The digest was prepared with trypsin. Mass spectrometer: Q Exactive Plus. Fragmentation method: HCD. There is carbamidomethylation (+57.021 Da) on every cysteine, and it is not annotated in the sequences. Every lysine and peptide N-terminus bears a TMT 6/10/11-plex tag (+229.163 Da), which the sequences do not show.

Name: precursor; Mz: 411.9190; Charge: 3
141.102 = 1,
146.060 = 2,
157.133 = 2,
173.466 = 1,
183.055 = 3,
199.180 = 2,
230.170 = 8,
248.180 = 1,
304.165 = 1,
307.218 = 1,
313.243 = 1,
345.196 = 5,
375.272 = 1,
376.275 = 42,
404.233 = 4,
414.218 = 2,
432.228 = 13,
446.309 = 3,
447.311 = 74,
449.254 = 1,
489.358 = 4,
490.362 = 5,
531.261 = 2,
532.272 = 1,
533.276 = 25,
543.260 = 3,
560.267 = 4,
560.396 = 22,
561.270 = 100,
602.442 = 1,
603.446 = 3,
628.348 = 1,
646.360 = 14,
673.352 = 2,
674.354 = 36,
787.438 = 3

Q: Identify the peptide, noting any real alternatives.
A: DSEILAK (prob. 99%)

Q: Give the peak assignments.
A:
561.270 b3
447.311 y2
376.275 y1
674.354 b4
533.276 a3
560.396 y3
646.360 a4
432.228 b2
230.170 cleaved tag
345.196 b1
404.233 a2
543.260 b3-18
787.438 b5
414.218 b2-18